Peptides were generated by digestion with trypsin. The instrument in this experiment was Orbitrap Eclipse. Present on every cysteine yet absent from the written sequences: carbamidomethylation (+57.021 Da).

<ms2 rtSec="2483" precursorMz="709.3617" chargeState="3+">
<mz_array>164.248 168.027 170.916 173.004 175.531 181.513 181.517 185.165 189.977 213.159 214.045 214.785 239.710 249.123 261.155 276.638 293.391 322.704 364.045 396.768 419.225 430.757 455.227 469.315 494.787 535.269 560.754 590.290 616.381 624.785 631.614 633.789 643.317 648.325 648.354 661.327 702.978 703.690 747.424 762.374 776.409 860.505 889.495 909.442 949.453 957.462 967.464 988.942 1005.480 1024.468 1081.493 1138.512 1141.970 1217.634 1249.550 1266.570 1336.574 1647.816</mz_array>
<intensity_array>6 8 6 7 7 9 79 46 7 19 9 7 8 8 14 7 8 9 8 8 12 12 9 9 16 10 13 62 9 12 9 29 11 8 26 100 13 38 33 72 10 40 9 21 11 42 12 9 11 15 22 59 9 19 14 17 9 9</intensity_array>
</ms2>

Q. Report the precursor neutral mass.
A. 2125.063 Da, which is the difference m/z − 1.00728 multiplied by 3.

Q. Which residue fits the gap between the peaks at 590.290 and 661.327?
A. The step is 71.037; alanine (A) has residue mass 71.037 and matches it.

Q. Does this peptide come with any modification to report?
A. No, nothing to report.

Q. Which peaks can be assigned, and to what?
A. 185.165 = a2; 213.159 = b2; 249.123 = internal-FT; 261.155 = y3; 419.225 = y5; 430.757 = b7^2; 455.227 = y10^2; 469.315 = b4; 494.787 = b8^2; 535.269 = internal-KQFM; 560.754 = y13-H2O^2; 590.290 = y7; 616.381 = b5; 624.785 = y14-H2O^2; 633.789 = y14^2; 643.317 = y8-H2O; 661.327 = y8; 703.690 = prec-NH3^3; 747.424 = b6; 762.374 = y9; 860.505 = b7; 909.442 = y10; 957.462 = y19^2; 1024.468 = y11; 1081.493 = y12; 1138.512 = y13; 1217.634 = b11; 1249.550 = y14-NH3; 1266.570 = y14

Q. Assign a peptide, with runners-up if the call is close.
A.
1. VIKQFMIQGGDFTAGNGTGGK: 0.99

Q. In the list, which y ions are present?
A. y3, y5, y7, y8, y9, y10, y11, y12, y13, y14 and y19.